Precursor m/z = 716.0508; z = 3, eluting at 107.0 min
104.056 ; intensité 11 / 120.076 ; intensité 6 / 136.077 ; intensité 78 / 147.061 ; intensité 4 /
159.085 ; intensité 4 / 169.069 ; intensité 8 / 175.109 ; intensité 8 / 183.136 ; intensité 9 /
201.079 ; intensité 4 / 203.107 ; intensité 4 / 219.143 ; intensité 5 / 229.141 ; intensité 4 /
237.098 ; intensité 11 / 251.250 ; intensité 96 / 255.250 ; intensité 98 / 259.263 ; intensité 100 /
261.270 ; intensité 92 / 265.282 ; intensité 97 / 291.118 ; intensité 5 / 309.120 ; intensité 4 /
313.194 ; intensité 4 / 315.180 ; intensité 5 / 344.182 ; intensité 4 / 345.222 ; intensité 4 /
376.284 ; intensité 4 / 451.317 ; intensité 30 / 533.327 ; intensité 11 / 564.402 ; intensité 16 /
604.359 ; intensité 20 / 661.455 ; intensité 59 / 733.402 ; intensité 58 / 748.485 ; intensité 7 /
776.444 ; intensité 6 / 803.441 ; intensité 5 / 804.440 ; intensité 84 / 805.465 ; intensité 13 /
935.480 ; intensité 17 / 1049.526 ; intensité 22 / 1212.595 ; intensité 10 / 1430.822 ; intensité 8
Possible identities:
  (+304.21)-VEAEAMNYEGSPIK(+304.21) (firm)
Chemical formula: C82[13C]14H154N18[15N]4O30S; Precursor mass error: +1.5 ppm; Explained intensity: 41%; Bond coverage: 11 of 13; Observed mass: 2145.131 Da; Residues the ladder does not order: V1-E2, E9-G10
Explained peaks: 136.077 Imm-Y, 376.284 a1+, 451.317 y1+, 533.327 b2+, 564.402 y2+, 604.359 b3+, 661.455 y3+, 733.402 b4+, 748.485 y4+, 776.444 a5+, 804.440 b5+, 935.480 b6+, 1049.526 b7+, 1212.595 b8+

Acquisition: The biological source of the sample is Cricetulus griseus. Conditions of this sample: run type: fraction series; strain: CHO-K1 GS; material: cells; extract: tryptic peptides, high pH reversed-phase fraction; fraction: fraction 2. Protease: trypsin. Source instrument: timsTOF Pro.